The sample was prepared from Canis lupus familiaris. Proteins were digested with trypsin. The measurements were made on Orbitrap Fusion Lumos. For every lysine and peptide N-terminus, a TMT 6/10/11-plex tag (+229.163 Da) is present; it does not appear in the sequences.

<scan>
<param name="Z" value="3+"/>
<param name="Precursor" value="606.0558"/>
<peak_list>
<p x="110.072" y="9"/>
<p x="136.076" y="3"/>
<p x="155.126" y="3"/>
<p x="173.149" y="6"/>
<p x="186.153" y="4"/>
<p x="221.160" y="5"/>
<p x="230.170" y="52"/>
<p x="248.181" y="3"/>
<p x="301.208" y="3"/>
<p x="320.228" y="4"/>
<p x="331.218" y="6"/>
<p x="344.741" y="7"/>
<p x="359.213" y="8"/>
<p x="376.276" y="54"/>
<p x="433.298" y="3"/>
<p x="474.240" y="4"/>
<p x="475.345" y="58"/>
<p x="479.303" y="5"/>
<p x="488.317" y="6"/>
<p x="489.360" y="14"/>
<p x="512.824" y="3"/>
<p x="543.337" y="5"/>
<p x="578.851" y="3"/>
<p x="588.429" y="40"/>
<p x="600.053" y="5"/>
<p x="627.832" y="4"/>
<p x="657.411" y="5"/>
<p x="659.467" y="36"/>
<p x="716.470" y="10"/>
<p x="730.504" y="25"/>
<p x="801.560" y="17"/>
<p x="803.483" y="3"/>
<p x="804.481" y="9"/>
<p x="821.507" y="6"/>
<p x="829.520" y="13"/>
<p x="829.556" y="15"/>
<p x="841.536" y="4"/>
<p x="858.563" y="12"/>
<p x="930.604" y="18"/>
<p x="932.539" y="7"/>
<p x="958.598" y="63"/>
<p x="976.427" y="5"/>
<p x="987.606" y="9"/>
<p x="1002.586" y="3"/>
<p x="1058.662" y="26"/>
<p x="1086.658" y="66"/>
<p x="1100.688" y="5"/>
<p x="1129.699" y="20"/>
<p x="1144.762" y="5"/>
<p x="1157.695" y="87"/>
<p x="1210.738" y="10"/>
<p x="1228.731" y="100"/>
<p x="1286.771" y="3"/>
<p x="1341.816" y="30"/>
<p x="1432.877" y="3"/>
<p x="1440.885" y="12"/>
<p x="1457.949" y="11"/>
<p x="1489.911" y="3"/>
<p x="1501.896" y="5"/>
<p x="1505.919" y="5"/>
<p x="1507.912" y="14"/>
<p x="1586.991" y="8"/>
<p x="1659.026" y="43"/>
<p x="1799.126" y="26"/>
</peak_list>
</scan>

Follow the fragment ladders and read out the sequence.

The neutral mass of the precursor (m/z 606.0558, 3+) is 1815.146 Da.

Series: y; read from: C-terminus; start: water plus a proton (19.018):
y1 376.276: +357.258 = K(+229.16)
y2 475.345: +99.069 = V
y3 588.429: +113.084 = L/I
y4 659.467: +71.038 = A
y5 730.504: +71.037 = A
y6 858.563: +128.059 = Q
y7 987.606: +129.043 = E
y8 1100.688: +113.082 = L/I
y9 1457.949: +357.261 = K(+229.16)
Delta (MH+ - last y): 358.20 = E with the terminal +229.16

Start at 1.007 (a proton) and follow the b series from the N-terminus:
b1 359.213: +358.206 = E with the terminal +229.16
b2 716.470: +357.257 = K(+229.16)
b3 829.556: +113.086 = L/I
b4 958.598: +129.042 = E
b5 1086.658: +128.060 = Q
b6 1157.695: +71.037 = A
b7 1228.731: +71.036 = A
b8 1341.816: +113.085 = L/I
b9 1440.885: +99.069 = V
Remaining mass between the last b ion and MH+ - H2O: 357.26 = K(+229.16)

Match = EKLEQAAIVK, mass (calc.) = 1815.144 Da. The masses do not tell L from I, so that choice is not read from the ladders.

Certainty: secure
Assigned peaks:
- tag ion, 230.170
- a1, 331.218
- b1, 359.213
- y1, 376.276
- y2, 475.345
- y3, 588.429
- parent-H2O 3+, 600.053
- y4, 659.467
- b2, 716.470
- y5, 730.504
- a3, 801.560
- b3, 829.556
- y6-NH3, 841.536
- y6, 858.563
- a4, 930.604
- b4, 958.598
- y7, 987.606
- a5, 1058.662
- b5, 1086.658
- y8, 1100.688
- a6, 1129.699
- b6, 1157.695
- b7, 1228.731
- b8, 1341.816
- b9, 1440.885
- y9, 1457.949